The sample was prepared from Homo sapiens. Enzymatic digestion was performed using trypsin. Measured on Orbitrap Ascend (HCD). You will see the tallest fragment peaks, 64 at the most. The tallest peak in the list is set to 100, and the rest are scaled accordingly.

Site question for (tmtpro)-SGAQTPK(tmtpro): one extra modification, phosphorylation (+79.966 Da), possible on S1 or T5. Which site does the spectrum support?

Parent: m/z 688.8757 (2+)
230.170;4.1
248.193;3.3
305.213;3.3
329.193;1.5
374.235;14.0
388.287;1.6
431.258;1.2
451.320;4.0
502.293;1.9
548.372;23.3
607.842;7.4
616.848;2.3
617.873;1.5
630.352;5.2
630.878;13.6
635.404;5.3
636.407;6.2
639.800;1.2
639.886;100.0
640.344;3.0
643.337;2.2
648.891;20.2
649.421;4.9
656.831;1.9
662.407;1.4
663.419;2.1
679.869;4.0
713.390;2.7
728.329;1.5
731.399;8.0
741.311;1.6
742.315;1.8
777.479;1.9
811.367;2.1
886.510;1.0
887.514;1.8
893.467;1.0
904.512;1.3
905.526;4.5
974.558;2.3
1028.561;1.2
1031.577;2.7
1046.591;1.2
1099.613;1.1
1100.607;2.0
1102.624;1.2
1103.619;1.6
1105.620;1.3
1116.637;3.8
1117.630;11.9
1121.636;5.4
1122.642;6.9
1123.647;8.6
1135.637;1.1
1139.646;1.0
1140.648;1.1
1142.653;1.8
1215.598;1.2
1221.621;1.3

y3+ at 649.421, b4+ at 728.329 and y4+ at 777.479 will fit S1 but will not fit T5. With the modification at S1, the peptide reads (tmtpro)-S(ph)GAQTPK(tmtpro).

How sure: high, 99%
Peak identities:
ion	m/z
tag ion	305.21
b2-H3PO4+	431.26
y1+	451.32
b3-H3PO4+	502.29
y2+	548.37
b4-H3PO4+	630.35
p-H3PO4++	639.89
y3+	649.42
p-H2O++	679.87
b4+	728.33
b5-H3PO4+	731.40
y4+	777.48
b5-H2O+	811.37